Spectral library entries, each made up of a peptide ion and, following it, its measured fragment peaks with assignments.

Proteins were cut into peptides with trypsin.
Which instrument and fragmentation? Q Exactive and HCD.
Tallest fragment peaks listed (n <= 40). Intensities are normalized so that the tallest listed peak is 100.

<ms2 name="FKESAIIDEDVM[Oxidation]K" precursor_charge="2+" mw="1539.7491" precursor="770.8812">
<peak_mz>110.071 120.081 129.066 129.102 130.086 147.113 159.091 187.144 215.139 230.149 231.149 240.134 259.143 276.170 286.139 288.118 294.148 329.218 360.103 393.216 401.201 405.212 444.208 508.243 563.282 573.288 637.285 676.365 688.313 697.347 752.312 801.398 865.396 914.482 978.481 985.520 1072.551 1136.547 1201.595 1265.593</peak_mz>
<ab>4 10 3 100 6 10 5 44 8 6 5 4 3 21 8 5 15 4 3 6 4 13 4 4 5 3 5 5 5 4 7 9 9 6 6 3 8 7 12 8</ab>
<ann>"" "imm. F" "" "y1-H2O" "y1-NH3" "y1" "" "" "" "y2-CH4SO" "" "" "b2-NH3" "b2" "" "int. ESA" "y2" "y3-CH4SO" "int. DED" "y3" "int. ESAI" "b3" "" "y4" "b5" "y5-CH4SO" "y5" "b6" "y6-CH4SO" "y12++" "y6" "y7-CH4SO" "y7" "y8-CH4SO" "y8" "y9-CH4SO" "y10-CH4SO" "y10" "y11-CH4SO" "y11"</ann>
</ms2>
Match confidence: secure

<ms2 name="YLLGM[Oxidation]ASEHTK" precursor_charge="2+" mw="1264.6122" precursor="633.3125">
<peak_mz>91.055 110.071 120.081 129.102 130.086 136.076 147.113 171.113 175.119 199.180 227.175 239.113 248.160 249.159 272.172 277.154 318.148 367.209 385.219 406.698 410.187 438.697 463.240 465.736 495.240 514.261 601.292 672.330 742.318 755.369 794.378 812.389 819.365 858.376 876.387 907.463 925.473 930.464 971.462 989.472</peak_mz>
<ab>3 9 5 15 3 91 7 4 5 7 3 3 8 100 3 55 3 5 12 3 4 6 7 5 13 3 8 13 2 4 4 21 5 4 30 4 22 5 4 24</ab>
<ann>"" "imm. H" "" "y1-H2O" "y1-NH3" "imm. Y" "y1" "int. LG" "" "int. LL-CO" "int. LL" "int. HT" "y2" "a2" "" "b2" "int. LGM[Oxidation]" "y3-H2O" "y3" "y8-CH4SO++" "y7++" "y8++" "y9-CH4SO++" "" "y9++" "y4" "y5" "y6" "" "y7-CH4SO" "" "y8-CH4SO" "y7" "y8-H2O" "y8" "" "y9-CH4SO" "" "y9-H2O" "y9"</ann>
</ms2>
Match confidence: secure

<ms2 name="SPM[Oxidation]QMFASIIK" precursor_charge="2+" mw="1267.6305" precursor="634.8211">
<peak_mz>110.071 120.081 129.102 130.086 136.076 141.102 147.113 157.097 166.086 169.097 171.149 175.119 183.113 185.092 185.165 187.144 199.144 215.139 218.150 229.118 247.111 260.196 263.069 282.181 289.186 361.197 362.137 377.193 486.250 589.272 591.306 678.417 690.319 793.445 803.402 809.458 874.440 955.499 971.491 1021.556</peak_mz>
<ab>18 29 53 33 45 26 58 32 86 56 62 18 15 12 12 14 100 19 13 14 15 24 16 24 20 15 20 57 21 16 16 15 22 12 18 16 16 12 63 16</ab>
<ann>"" "imm. F" "y1-H2O" "y1-NH3" "" "" "y1" "a2" "" "" "" "" "" "b2" "" "" "" "" "" "" "" "y2" "" "" "" "" "" "" "" "" "y10++" "y6" "" "" "" "y7" "" "" "" ""</ann>
</ms2>
Match confidence: probable

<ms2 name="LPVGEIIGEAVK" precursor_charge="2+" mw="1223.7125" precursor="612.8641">
<peak_mz>86.097 102.055 110.071 120.081 129.102 130.086 136.076 143.118 147.113 169.133 183.113 183.149 185.165 197.128 199.180 201.123 211.144 229.118 246.181 254.150 258.108 260.196 286.139 300.155 310.212 317.218 383.192 423.260 496.276 503.282 556.321 609.360 616.366 729.449 752.418 858.494 915.513 996.488 1014.582 1111.636</peak_mz>
<ab>100 12 9 17 28 17 14 6 36 67 6 36 6 34 6 81 47 13 8 10 6 6 6 7 7 11 13 6 12 19 40 7 18 15 6 7 70 11 33 8</ab>
<ann>"imm. L/I" "imm. E" "" "" "y1-H2O" "y1-NH3" "" "" "y1" "int. PV-CO" "" "a2" "" "int. PV" "" "" "b2" "" "y2" "int. PVG" "int. GEA" "" "int. VGE" "int. GEI" "b3" "y3" "int. PVGE" "" "b5" "y5" "y11++" "b6" "y6" "y7" "" "y8" "y9" "" "y10" "y11"</ann>
</ms2>
Match confidence: secure